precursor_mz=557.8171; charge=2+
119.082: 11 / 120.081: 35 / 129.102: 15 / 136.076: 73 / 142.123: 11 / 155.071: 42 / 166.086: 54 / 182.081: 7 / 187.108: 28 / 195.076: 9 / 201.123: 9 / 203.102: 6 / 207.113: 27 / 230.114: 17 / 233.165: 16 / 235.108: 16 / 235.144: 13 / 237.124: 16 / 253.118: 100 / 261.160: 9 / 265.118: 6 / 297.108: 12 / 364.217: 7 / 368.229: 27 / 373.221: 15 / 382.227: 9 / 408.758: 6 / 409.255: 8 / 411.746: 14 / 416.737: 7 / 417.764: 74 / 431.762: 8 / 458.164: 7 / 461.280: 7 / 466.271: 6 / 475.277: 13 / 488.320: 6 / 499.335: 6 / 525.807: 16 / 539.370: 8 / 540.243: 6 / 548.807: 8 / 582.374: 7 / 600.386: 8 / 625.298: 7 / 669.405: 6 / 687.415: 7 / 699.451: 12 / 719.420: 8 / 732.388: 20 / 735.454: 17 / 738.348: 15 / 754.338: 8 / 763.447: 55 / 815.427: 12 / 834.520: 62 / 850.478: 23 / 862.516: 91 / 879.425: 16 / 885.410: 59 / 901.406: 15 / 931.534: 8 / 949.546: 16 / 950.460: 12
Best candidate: RKITTYVSF 0.99
Mods: none
Source protein: Ubiquitin carboxyl-terminal hydrolase 22 (USP22, Q9UPT9)
Location: 420-428
Residues the ladder does not order: R1-T4
Annotated peaks: {"166.086": "y1", "253.118": "y2", "499.335": "b4", "600.386": "b5", "763.447": "b6", "382.227": "b6^2+", "862.516": "b7", "431.762": "b7^2+", "949.546": "b8", "475.277": "b8^2+", "235.108": "y2-H2O", "582.374": "b5-H2O", "373.221": "b6-H2O^2+", "931.534": "b8-H2O", "466.271": "b8-H2O^2+", "735.454": "a6", "834.520": "a7", "548.807": "precursor-H2O^2+", "187.108": "internal-VS", "203.102": "internal-TT", "237.124": "internal-TY-CO", "265.118": "internal-TY", "120.081": "imm(F)", "136.076": "imm(Y)"}

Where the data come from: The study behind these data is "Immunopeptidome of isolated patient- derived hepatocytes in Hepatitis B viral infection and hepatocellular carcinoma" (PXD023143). Sample organism: Homo sapiens. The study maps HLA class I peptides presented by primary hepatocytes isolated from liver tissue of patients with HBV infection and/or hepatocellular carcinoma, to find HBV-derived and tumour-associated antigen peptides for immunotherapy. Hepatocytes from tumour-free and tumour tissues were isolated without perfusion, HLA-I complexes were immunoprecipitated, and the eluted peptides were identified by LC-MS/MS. Experimental condition: extract: HLA-I bound peptides (immunoprecipitation). Keep in mind that nobody digested this sample with a protease before measuring it. The instrument was Orbitrap Fusion Lumos, and the fragmentation method was HCD.